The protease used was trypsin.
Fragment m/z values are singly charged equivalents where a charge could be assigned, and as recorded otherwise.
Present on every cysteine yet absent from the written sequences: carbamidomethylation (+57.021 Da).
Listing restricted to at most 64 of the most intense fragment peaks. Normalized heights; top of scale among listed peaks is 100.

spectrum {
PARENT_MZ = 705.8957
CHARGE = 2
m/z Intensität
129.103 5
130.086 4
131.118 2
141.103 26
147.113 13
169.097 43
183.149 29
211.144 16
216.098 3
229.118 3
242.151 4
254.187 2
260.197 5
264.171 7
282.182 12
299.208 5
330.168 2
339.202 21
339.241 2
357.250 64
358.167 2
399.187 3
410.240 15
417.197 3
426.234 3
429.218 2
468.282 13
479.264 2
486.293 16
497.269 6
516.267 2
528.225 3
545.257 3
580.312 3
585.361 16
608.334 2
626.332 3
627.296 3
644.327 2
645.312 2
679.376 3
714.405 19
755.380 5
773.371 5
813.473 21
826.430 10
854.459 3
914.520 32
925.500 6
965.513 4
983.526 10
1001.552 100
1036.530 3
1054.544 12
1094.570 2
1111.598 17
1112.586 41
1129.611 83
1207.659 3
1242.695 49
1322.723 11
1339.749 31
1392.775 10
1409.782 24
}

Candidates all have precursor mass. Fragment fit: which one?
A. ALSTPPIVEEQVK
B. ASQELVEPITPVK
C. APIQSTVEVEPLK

APIQSTVEVEPLK (C). How many b and y ions does each candidate match? 2 for A, 2 for B and 19 for C.

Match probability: 99%
Interpreted peaks: 129.103 = y1-H2O, 130.086 = y1-NH3, 141.103 = a2, 147.113 = y1, 169.097 = b2, 183.149 = int PI-CO, 211.144 = int PI, 216.098 = int QS, 229.118 = int VE, 242.151 = int IQ, 254.187 = a3, 260.197 = y2, 264.171 = b3-H2O, 282.182 = b3, 330.168 = int TVE, 339.202 = int PIQ, 339.241 = y3-H2O, 357.250 = y3, 410.240 = b4, 417.197 = int STVE, 426.234 = int PIQS, 468.282 = y4-H2O, 479.264 = b5-H2O, 486.293 = y4, 497.269 = b5, 580.312 = b6-H2O, 585.361 = y5, 679.376 = b7-H2O, 714.405 = y6, 813.473 = y7, 826.430 = b8, 914.520 = y8, 925.500 = b9, 1001.552 = y9, 1036.530 = b10-H2O, 1054.544 = b10, 1111.598 = y10-H2O, 1112.586 = y10-NH3, 1129.611 = y10, 1242.695 = y11, 1322.723 = y12-NH3, 1339.749 = y12